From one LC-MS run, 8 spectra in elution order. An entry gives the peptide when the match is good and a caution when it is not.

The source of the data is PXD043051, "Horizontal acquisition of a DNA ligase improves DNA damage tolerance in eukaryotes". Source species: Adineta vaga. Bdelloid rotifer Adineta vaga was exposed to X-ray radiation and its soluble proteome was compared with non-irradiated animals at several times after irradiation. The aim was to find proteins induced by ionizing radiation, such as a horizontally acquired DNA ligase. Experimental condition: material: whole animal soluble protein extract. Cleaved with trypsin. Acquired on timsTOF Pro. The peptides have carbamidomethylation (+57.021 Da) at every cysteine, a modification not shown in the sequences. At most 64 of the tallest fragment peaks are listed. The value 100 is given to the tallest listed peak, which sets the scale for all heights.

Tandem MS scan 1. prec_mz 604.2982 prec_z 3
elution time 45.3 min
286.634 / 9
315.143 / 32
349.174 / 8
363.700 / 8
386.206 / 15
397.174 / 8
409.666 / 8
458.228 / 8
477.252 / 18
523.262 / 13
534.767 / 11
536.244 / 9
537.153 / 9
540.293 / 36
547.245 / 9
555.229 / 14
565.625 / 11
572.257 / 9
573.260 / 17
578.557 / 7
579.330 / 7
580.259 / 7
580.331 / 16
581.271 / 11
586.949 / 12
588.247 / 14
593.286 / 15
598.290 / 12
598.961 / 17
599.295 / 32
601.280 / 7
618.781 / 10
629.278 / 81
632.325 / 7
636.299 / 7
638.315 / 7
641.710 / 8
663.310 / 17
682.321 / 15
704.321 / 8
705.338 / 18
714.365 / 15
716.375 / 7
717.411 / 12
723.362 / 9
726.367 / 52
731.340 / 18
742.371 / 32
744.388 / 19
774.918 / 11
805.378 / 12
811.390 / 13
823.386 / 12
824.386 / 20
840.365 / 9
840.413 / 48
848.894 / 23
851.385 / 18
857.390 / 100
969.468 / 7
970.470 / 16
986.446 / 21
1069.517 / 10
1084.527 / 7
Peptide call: DRWNGIDINWHQQK as its M+1 isotope
Confidence: 0.99
Cleavages seen: 9 of 13
Ions assigned:
| m/z | ion |
|---|---|
| 286.634 | b4++ |
| 315.143 | b5++ |
| 386.206 | y3-NH3 |
| 477.252 | y7++ |
| 523.262 | y4-NH3 |
| 534.767 | y8++ |
| 540.293 | y4 |
| 555.229 | b4-NH3 |
| 565.625 | y13+++ |
| 572.257 | b4 |
| 573.260 | b4 isotope |
| 580.259 | int WHQQ |
| 598.290 | precursor-NH3+++ |
| 629.278 | b5 |
| 704.321 | b11++ |
| 714.365 | a6 |
| 726.367 | y5 |
| 742.371 | b6 |
| 823.386 | y6-NH3 |
| 824.386 | y6-NH3 isotope |
| 840.365 | b7-NH3 |
| 840.413 | y6 |
| 857.390 | b7 |
| 970.470 | b8 |
| 1084.527 | b9 |

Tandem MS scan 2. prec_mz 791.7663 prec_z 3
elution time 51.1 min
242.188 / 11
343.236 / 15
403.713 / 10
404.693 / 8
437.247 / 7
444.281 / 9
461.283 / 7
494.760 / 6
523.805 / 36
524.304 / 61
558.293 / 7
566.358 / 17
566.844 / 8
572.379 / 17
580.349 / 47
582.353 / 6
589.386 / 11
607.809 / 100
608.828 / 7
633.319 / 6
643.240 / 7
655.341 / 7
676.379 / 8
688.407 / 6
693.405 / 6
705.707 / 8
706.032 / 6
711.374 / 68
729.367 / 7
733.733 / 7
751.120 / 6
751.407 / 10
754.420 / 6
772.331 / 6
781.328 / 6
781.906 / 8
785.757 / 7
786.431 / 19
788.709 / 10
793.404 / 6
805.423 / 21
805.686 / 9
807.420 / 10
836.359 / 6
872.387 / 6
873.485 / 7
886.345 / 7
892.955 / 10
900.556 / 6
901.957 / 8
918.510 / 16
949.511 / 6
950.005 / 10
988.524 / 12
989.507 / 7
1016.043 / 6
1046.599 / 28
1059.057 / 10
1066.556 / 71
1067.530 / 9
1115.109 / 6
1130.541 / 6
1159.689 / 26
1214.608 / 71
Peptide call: LKPHLLTQDLPEDWDKTPVK
Confidence: 0.85
Mass error: +1.3 ppm | Cleavages seen: 10 of 19
Ions assigned:
| m/z | ion |
|---|---|
| 242.188 | b2 |
| 343.236 | y3 |
| 437.247 | y7++ |
| 444.281 | y4 |
| 494.760 | y8++ |
| 523.805 | b9++ |
| 572.379 | y5 |
| 580.349 | b10++ |
| 589.386 | b5 |
| 607.809 | y10++ |
| 643.240 | int PEDWD |
| 655.341 | y11-H2O++ |
| 693.405 | b12++ |
| 711.374 | y18+++ |
| 785.757 | precursor-H2O+++ |
| 873.485 | y7 |
| 892.955 | y15++ |
| 949.511 | y16++ |
| 950.005 | y16++ isotope |
| 988.524 | y8 |
| 1016.043 | b17++ |
| 1046.599 | b9 |
| 1066.556 | y18++ |
| 1159.689 | b10 |
| 1214.608 | y10 |

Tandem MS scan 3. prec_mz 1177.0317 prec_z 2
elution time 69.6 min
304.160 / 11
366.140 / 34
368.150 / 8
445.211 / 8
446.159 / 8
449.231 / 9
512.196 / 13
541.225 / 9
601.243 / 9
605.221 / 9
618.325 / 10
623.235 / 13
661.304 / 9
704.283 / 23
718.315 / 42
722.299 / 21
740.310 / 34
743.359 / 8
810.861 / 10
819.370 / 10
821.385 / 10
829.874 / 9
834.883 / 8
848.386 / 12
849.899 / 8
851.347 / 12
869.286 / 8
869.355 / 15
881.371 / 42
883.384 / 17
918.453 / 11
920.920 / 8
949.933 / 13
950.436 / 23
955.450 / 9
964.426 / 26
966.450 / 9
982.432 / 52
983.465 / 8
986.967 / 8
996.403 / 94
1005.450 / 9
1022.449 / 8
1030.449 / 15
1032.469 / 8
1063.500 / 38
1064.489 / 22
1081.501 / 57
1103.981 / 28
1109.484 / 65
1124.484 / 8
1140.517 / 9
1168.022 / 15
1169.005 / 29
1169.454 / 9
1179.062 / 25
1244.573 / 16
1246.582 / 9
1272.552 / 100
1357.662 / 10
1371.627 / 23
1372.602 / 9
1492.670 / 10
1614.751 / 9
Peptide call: YSSD(+14.02)TTAELVYLDYGNNEER
Confidence: 0.35
Ions assigned:
| m/z | ion |
|---|---|
| 304.160 | y2 |
| 718.315 | y6 |
| 722.299 | b7-H2O |
| 740.310 | b7 |
| 851.347 | b8-H2O |
| 869.355 | b8 |
| 881.371 | y7 |
| 964.426 | b9-H2O |
| 982.432 | b9 |
| 996.403 | y8 |
| 1063.500 | b10-H2O |
| 1081.501 | b10 |
| 1109.484 | y9 |
| 1168.022 | precursor-H2O++ |
| 1244.573 | b11 |
| 1272.552 | y10 |
| 1357.662 | b12 |
| 1371.627 | y11 |

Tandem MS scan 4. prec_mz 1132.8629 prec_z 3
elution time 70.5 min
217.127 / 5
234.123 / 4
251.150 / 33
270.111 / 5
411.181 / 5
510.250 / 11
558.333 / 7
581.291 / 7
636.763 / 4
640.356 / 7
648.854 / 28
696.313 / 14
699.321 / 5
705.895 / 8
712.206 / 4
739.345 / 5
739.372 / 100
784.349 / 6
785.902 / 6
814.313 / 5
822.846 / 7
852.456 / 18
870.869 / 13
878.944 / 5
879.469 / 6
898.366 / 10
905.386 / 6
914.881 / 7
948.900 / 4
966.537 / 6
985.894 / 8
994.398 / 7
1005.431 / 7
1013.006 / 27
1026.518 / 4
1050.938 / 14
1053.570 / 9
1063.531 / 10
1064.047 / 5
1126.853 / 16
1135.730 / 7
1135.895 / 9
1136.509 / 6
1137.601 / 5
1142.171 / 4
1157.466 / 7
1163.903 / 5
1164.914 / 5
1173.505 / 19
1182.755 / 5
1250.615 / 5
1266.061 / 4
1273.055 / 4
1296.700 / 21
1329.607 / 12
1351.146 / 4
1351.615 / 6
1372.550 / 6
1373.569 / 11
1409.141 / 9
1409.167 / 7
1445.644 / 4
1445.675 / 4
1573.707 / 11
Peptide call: IHCVADSDCVNTPGDIACLPFSIIPQHTEK as its M+2 isotope
Confidence: 0.50
Not ruled out: IHCVADSDCVN(+0.98)TPGDIACLPFSIIPQHTEK as its M+1 isotope (prob. 0.40)
Ions assigned, taking the likeliest candidate:
| m/z | ion |
|---|---|
| 251.150 | b2 |
| 270.111 | int PGD |
| 411.181 | b3 |
| 510.250 | b4 |
| 581.291 | b5 |
| 648.854 | y11++ |
| 696.313 | b6 |
| 739.372 | y6 |
| 852.456 | y7 |
| 898.366 | b8 |
| 1157.466 | b10 |
| 1296.700 | y11 |
| 1372.550 | b12 |

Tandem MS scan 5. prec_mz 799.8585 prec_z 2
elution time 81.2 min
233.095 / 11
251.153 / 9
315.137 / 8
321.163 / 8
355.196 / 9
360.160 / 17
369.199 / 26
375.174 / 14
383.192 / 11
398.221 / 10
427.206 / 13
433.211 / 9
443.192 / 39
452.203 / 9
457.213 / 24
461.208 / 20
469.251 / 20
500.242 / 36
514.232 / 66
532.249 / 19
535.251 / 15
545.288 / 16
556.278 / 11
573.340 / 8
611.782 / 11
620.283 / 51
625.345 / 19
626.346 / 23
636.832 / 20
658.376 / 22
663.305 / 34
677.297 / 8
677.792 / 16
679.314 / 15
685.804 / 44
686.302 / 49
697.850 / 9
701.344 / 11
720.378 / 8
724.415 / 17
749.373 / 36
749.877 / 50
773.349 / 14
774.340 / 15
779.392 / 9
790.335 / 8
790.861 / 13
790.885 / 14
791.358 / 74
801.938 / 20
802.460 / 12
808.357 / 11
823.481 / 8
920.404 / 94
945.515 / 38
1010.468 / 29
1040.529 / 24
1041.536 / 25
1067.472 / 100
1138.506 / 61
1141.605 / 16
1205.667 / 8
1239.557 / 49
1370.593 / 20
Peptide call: unassigned

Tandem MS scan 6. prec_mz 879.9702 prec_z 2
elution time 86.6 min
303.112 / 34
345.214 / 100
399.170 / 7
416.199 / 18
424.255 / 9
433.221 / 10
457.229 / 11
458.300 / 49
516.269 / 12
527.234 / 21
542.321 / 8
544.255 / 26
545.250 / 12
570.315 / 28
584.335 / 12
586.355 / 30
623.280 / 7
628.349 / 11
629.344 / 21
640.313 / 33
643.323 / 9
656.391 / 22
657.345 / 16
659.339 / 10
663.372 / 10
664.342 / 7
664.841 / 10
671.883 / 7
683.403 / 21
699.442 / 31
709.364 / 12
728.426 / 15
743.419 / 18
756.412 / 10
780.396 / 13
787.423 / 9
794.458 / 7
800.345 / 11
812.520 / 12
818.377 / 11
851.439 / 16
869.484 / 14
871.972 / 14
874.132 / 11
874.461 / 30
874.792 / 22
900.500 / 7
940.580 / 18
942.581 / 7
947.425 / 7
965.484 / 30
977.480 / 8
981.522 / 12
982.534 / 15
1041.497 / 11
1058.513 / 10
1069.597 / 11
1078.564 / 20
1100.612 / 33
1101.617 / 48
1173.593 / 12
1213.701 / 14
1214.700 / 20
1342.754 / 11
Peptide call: N(+0.98)GMLKICELLQIPTK
Confidence: 0.60
Not ruled out: N(+0.98)GMLKLCELLQIPTK (prob. 0.10)
Ions assigned, taking the likeliest candidate:
| m/z | ion |
|---|---|
| 345.214 | y3 |
| 399.170 | b4-H2O |
| 458.300 | y4 |
| 586.355 | y5 |
| 663.372 | y11-NH3++ |
| 671.883 | y11++ |
| 699.442 | y6 |
| 728.426 | y12++ |
| 756.412 | b13++ |
| 812.520 | y7 |
| 818.377 | b7 |
| 947.425 | b8 |
| 1101.617 | y9 |
| 1173.593 | b10 |
| 1214.700 | y10 |
| 1342.754 | y11 |

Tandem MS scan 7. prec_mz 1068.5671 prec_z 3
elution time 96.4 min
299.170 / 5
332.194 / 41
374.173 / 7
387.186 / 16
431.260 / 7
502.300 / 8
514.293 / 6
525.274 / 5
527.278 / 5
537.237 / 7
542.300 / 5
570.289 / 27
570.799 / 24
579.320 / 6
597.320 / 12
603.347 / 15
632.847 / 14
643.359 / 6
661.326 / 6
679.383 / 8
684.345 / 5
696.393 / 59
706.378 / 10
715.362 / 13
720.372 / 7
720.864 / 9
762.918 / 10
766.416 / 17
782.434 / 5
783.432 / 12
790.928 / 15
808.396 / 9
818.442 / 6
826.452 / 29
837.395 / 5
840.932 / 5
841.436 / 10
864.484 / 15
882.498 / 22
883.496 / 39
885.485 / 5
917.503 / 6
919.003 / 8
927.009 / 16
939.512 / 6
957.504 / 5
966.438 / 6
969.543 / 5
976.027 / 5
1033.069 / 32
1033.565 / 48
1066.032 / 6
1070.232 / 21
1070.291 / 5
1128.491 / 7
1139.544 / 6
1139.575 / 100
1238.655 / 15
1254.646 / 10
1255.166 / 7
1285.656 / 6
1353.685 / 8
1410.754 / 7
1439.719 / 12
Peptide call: no peptide assigned

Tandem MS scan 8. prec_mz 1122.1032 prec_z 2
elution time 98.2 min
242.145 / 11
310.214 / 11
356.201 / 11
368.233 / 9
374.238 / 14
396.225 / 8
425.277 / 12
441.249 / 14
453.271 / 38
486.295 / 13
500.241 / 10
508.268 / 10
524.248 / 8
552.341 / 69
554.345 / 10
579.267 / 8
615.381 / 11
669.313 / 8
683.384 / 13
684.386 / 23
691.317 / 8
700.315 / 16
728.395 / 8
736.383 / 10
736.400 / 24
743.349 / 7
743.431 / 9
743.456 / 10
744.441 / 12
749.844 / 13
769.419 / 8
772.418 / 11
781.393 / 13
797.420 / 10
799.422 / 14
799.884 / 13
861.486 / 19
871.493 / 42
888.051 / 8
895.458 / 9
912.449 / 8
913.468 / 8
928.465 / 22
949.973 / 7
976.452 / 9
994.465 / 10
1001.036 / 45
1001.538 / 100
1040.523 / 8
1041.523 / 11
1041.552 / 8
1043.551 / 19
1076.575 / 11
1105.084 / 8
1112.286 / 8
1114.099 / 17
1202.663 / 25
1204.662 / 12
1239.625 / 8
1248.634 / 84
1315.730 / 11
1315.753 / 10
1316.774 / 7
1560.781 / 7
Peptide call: IEPIVMNMISLMQQQINIK
Confidence: 0.99
Mass error: +1.4 ppm | Cleavages seen: 11 of 18
Ions assigned:
| m/z | ion |
|---|---|
| 310.214 | int PIV |
| 374.238 | y3 |
| 425.277 | a4 |
| 441.249 | int PIVM |
| 453.271 | b4 |
| 552.341 | b5 |
| 615.381 | y5 |
| 683.384 | b6 |
| 743.431 | y6 |
| 797.420 | b7 |
| 871.493 | y7 |
| 928.465 | b8 |
| 1001.036 | y17++ |
| 1001.538 | y17++ isotope |
| 1041.552 | b9 |
| 1202.663 | y10 |
| 1315.730 | y11 |